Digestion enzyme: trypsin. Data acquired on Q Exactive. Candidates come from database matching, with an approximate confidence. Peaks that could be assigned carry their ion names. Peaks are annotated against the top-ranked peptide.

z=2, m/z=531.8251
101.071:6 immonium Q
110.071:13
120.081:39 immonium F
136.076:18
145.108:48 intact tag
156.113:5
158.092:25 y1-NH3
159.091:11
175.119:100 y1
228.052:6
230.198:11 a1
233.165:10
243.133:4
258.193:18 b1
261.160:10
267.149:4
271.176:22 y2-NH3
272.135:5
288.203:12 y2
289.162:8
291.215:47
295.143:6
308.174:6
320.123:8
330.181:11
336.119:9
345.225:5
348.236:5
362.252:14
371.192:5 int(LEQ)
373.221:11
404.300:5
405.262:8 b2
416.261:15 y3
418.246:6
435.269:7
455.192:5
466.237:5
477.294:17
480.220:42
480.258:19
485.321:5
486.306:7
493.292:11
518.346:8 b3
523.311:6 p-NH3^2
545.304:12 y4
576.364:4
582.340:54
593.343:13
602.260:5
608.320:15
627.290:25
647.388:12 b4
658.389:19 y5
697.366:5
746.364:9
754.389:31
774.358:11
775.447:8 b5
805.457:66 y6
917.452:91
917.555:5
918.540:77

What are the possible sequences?
[iTRAQ4plex]-LFLEQIR
Confidence: 99%

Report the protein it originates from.
Major urinary protein 8 (Mup8, E9PVW0), residues 58 to 64 (shared; other genes: 1).

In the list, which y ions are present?
y1, y2, y3, y4, y5 and y6.